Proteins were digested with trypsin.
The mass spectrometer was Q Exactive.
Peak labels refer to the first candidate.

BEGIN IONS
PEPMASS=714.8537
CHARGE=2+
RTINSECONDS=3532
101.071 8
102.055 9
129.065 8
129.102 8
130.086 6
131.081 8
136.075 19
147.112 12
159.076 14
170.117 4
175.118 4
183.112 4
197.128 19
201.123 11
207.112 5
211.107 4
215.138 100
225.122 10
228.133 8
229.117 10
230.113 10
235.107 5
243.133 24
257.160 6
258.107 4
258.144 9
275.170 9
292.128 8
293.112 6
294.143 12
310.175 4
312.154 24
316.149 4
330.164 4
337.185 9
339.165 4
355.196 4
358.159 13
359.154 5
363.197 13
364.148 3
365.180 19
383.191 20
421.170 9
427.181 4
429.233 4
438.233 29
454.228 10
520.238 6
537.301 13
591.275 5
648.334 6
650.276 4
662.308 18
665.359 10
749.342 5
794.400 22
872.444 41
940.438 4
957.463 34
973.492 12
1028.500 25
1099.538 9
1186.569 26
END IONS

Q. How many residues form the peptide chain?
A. It has 12 residues.

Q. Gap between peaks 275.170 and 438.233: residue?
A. Subtraction gives 163.063, which matches the residue mass of tyrosine (Y) (163.063).

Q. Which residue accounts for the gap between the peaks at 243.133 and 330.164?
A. Taking the difference yields 87.031, in agreement with serine (S), residue mass 87.032.

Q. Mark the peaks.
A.
* 147.112 = y1 +K
* 275.170 = y2 +Q
* 438.233 = y3 +Y
* 537.301 = y4 +V
* 665.359 = y5 +Q
* 794.400 = y6 +E
* 957.463 = y7 +Y
* 1028.500 = y8 +A
* 1099.538 = y9 +A
* 1186.569 = y10 +S
* 243.133 = b2 +EI
* 330.164 = b3 +S
* 129.102 = y1-H2O
* 130.086 = y1-NH3
* 257.160 = y2-H2O
* 258.144 = y2-NH3
* 648.334 = y5-NH3
* 940.438 = y7-NH3
* 225.122 = b2-H2O
* 312.154 = b3-H2O
* 383.191 = b4-H2O
* 454.228 = b5-H2O
* 102.055 = a1
* 215.138 = a2
* 131.081 = int(SA-CO)
* 159.076 = int(SA)
* 183.112 = int(IS-H2O)
* 201.123 = int(IS)
* 207.112 = int(AY-CO)
* 228.133 = int(QV)
* 230.113 = int(SAA)
* 235.107 = int(AY)
* 258.107 = int(EQ)
* 292.128 = int(YQ)
* 293.112 = int(YE)
* 364.148 = int(AYE)
* 421.170 = int(YEQ)
* 520.238 = int(YEQV)
* 101.071 = immonium Q
* 136.075 = immonium Y

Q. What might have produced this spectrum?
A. EISAAYEQVYQK [high]
Further peaks fit a co-eluting peptide: IEDVTPIPSDSTR, 2+, precursor 715.36. Ions: y1 175.118, b3 358.159, y3 363.197, y6 662.308, y8 872.444, y9 973.492